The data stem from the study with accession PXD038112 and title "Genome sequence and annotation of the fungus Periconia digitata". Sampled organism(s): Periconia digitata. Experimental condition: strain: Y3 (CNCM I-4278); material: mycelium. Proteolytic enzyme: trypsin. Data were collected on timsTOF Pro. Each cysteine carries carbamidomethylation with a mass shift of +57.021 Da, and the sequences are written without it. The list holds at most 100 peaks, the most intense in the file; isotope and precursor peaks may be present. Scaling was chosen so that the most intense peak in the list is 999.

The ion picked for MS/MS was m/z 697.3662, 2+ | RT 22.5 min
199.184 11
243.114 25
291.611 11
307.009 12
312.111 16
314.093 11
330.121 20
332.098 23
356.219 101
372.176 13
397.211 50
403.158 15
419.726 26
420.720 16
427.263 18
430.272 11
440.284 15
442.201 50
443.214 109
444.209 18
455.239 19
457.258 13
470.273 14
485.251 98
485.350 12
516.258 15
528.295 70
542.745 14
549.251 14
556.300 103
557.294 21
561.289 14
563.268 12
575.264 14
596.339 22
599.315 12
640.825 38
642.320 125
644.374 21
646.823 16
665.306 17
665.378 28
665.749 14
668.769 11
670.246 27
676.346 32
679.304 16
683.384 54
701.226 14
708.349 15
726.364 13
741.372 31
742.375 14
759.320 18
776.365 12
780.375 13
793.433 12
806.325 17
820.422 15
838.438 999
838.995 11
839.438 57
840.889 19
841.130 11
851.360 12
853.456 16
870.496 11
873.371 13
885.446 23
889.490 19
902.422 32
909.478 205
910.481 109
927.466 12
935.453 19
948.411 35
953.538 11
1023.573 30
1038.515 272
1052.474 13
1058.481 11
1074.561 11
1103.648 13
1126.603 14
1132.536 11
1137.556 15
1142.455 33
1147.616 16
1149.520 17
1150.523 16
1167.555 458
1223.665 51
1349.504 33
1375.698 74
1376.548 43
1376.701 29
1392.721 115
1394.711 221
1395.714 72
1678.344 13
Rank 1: IIEEAPVTVAQSH, probability 99%
Modifications: none | Formula: C61H100N16O21 | Monoisotopic mass: 1392.7249 Da | Precursor mass error: -5.1 ppm | Explained intensity: 61% | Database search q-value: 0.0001 | Taxon: Periconia digitata | Observed mass: 1392.718 Da | Peptide ends: one end was not made by the enzyme
Peak assignments: a_2 at 199.184, b_3 at 356.219, int(IEE) at 372.176, y_8++ at 419.726, y_4 at 442.201, int(IEEA) at 443.214, y_9++ at 455.239, b_4 at 485.251, b_5 at 556.300, int(PVTVAQ) at 596.339, y_12++ at 640.825, y_6 at 642.320, y_7 at 741.372, y_7 iso1 at 742.375, y_8-H2O at 820.422, y_8 at 838.438, y_8 iso1 at 839.438, b_8 at 853.456, y_9 at 909.478, y_9 iso1 at 910.481, b_10 at 1023.573, y_10 at 1038.515, y_11 at 1167.555